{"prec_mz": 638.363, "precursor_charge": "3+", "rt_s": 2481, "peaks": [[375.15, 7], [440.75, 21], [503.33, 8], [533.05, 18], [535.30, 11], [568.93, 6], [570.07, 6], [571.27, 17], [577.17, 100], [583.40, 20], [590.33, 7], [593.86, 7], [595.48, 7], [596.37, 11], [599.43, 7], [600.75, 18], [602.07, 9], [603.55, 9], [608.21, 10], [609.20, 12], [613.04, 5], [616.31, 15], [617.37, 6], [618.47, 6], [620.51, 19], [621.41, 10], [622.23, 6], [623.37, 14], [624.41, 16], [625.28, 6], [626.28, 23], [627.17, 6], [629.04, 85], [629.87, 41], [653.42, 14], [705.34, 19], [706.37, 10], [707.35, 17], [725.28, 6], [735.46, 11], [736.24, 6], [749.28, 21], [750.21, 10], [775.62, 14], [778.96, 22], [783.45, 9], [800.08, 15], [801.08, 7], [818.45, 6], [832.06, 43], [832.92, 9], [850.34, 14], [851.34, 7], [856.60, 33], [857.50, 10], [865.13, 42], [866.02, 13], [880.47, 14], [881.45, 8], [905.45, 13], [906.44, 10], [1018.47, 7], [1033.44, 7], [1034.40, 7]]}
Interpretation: LHIEDVPTKPPIVPTEK
Confidence in the match: very likely
PTMs: none
Molecular formula: C88H145N21O26
Matched intensity: 18%
Bonds covered: 7 of 16
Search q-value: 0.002
Order taken from the database: L1-H2, E4-D5, P7-T8, P11-K17
Peak identities: 832.06 = y15²⁺, 440.75 = y8²⁺, 707.35 = b6, 880.47 = y8, 775.62 = y14²⁺, 653.42 = y12²⁺, 905.45 = b8, 608.21 = b5, 783.45 = y7, 881.45 = y8 isotope, 590.33 = b5-H2O, 1033.44 = b9

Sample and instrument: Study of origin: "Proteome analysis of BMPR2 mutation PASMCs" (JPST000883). The sample derives from Mus musculus. Conditions of this sample: material: pulmonary artery smooth muscle cells; genotype: BMPR2 mutant, PERK conditional knockout; treatment: hypoxia. Enzyme: trypsin. The mass spectrometer used for acquisition was Orbitrap Fusion ETD. The fragment scans are low resolution (about ±0.5 m/z).